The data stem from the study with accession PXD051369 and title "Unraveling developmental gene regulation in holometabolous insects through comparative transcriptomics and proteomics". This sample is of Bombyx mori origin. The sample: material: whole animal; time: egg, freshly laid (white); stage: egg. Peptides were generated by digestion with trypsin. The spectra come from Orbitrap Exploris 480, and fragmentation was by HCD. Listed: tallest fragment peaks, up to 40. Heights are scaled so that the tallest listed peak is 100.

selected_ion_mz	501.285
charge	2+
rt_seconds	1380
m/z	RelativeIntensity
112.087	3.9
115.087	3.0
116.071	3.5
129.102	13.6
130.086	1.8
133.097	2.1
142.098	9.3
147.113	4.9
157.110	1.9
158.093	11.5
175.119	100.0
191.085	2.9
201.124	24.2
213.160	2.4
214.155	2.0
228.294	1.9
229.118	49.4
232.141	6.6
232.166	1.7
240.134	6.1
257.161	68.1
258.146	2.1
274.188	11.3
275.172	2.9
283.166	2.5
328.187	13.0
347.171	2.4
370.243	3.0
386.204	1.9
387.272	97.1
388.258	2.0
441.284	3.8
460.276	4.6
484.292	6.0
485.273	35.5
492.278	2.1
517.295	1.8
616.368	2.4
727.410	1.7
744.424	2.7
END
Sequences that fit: {"EKQVELQK": 0.90}
Mods: none
Molecular formula: C43H76N12O15
Backbone bonds with an ion: 6 of 7
Protein match: V-type proton ATPase subunit E (732990, Q1HPS9)
Position in protein: 61-68
Measured neutral mass: 1000.555 Da
Identified fragments:
147.113,y1 +K
275.172,y2 +Q
388.258,y3 +L
517.295,y4 +E
616.368,y5 +V
744.424,y6 +Q
258.146,b2 +EK
386.204,b3 +Q
485.273,b4 +V
727.410,b6 +EL
129.102,y1-H2O
130.086,y1-NH3
257.161,y2-H2O
370.243,y3-H2O
240.134,b2-H2O
492.278,precursor-H2O(2+)